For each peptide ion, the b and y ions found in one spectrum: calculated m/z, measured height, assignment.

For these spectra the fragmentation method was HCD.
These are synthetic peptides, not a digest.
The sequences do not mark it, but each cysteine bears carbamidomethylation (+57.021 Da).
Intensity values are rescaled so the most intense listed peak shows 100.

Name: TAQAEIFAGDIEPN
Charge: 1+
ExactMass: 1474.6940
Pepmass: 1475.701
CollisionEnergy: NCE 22
mass_to_charge: [1246.595,1117.552,1004.468,832.420,614.314,862.394,761.383,715.326,889.441,230.114,501.230,975.478,1175.558,644.289,1104.521,1303.616,1343.648,359.156]
relInt: [100,51,37,33,18,18,17,11,9,5,5,4,3,2,2,2,2,1]
ann: ["b12","b11","b10","b8","b6","y8","b7","y7","b9","y2","b5","y9","y11","y6","y10","y12","b13","y3"]

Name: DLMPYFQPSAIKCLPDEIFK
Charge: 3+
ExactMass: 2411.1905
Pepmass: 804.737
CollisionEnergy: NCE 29
mass_to_charge: [1027.027,229.118,759.405,896.969,1517.803,748.388,978.500,294.181,1021.502,1149.597,360.159,1092.547,861.472,823.435,147.113,407.265,1262.681,575.302,881.439,1333.718,1420.750,1645.862]
relInt: [100,68,32,30,26,22,20,12,12,9,8,7,6,5,4,4,4,3,3,2,2,1]
ann: ["y17++","b2","y13++","y15++","y13","y6","y16++","y2","y8","y9","b3","y18++","y7","y14++","y1","y3","y10","y9++","b15++","y11","y12","y14"]

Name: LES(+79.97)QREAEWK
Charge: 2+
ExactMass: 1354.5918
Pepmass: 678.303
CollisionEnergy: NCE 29
mass_to_charge: [333.192,147.113,1023.414,473.741,946.474,557.240,243.134,533.272,1209.494,462.235,818.416,410.132,823.335,894.372,1113.472,694.292]
relInt: [100,39,27,21,13,12,11,7,6,5,5,4,4,4,4,3]
ann: ["y2","y1","b8","y7++","y7","y8++","b2","y4","b9","y3","y6","b3","b6","b7","y8","b5"]

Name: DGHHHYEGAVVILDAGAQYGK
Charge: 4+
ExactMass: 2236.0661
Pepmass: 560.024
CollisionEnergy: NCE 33
mass_to_charge: [552.236,502.702,601.771,623.315,809.379,367.198,694.352,1004.397,1103.465,467.184,922.463,204.134,658.313,1202.534,566.293,495.256,147.113,714.855,584.232,772.368,347.680,438.673,747.296,876.338]
relInt: [100,90,48,37,32,19,18,15,14,13,9,8,8,8,7,6,4,4,3,3,2,2,2,2]
ann: ["b10++","b9++","b11++","y6","y8","y3","y7","b9","b10","b8++","y9","y2","b12++","b11","y5","y4","y1","b13++","b5","b14++","y7++","b7++","b6","b7"]

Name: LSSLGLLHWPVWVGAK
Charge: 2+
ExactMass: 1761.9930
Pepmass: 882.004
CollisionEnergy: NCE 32
mass_to_charge: [756.440,942.520,1079.578,275.171,1007.567,374.240,821.488,560.319,147.113,1192.663,1203.688,1362.768,218.150,571.345,781.946,681.888,1389.768,825.462,1488.836,201.123,458.261,659.388,738.430,288.155,540.293,1545.858,596.835,1305.747,773.432,684.429,1104.620]
relInt: [100,70,60,56,39,38,38,35,27,27,23,21,16,16,14,13,13,12,12,11,11,11,11,10,10,8,6,6,5,4,4]
ann: ["y7","y8","y9","y3","b9","y4","b8","y5","y1","y10","b11","y12","y2","b6","y14++","y12++","b12","y15++","b13","b2","b5","y6","y13++","b3","y9++","b14","y10++","y11","b14++","b7","b10"]

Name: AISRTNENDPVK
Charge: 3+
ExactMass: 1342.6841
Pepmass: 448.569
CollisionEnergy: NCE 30
mass_to_charge: [580.289,343.234,147.113,636.831,185.128,246.181,458.261,536.773,701.346,815.389,916.437,643.352]
relInt: [100,47,21,14,11,4,2,2,2,2,2,1]
ann: ["y10++","y3","y1","y11++","b2","y2","y4","y9++","y6","y7","y8","b6"]